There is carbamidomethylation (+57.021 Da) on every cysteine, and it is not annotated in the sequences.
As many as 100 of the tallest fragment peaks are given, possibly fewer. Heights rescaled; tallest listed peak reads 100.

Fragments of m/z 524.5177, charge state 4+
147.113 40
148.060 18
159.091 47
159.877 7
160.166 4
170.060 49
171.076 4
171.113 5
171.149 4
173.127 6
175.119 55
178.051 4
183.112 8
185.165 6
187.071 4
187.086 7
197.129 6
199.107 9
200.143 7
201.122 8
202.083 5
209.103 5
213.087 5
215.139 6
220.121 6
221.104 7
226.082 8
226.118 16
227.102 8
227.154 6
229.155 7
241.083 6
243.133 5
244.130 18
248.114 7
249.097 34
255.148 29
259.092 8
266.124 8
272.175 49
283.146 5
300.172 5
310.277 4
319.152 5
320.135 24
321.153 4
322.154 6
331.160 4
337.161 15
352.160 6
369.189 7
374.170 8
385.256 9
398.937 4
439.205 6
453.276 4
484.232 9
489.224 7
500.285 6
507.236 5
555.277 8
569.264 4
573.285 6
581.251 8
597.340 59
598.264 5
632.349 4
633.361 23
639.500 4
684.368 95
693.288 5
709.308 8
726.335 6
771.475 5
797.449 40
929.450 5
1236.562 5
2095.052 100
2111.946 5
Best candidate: QHAFNQLESDKLSPDRPI
P(correct): 0.99
Modified residues: none
Elemental formula: C91H143N27O30
Theoretical neutral mass: 2094.0494 Da
Bonds covered: 11 of 17
Taxon: Homo sapiens
Peptide ends: one end was not made by the enzyme
Order not shown by the fragments: Q1-H2, L7-K11, P17-I18
Assigned peaks:
- 229.155: y_2
- 248.114: b_2-H2O
- 249.097: b_2-NH3
- 266.124: b_2
- 319.152: b_3-H2O
- 320.135: b_3-NH3
- 331.160: int. SDK
- 337.161: b_3
- 369.189: int. PDR
- 385.256: y_3
- 484.232: b_4
- 500.285: y_4
- 581.251: b_5-NH3
- 597.340: y_5
- 598.264: b_5
- 684.368: y_6
- 709.308: b_6-NH3
- 726.335: b_6
- 797.449: y_7
- 2095.052: precursor

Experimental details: In terms of species, the sample is from Homo sapiens. Sample conditions: material: cerebrospinal fluid. The digestion used trypsin. Run on Q Exactive. Processing: isotope clusters collapsed and converted to charge 1; other peaks left as measured.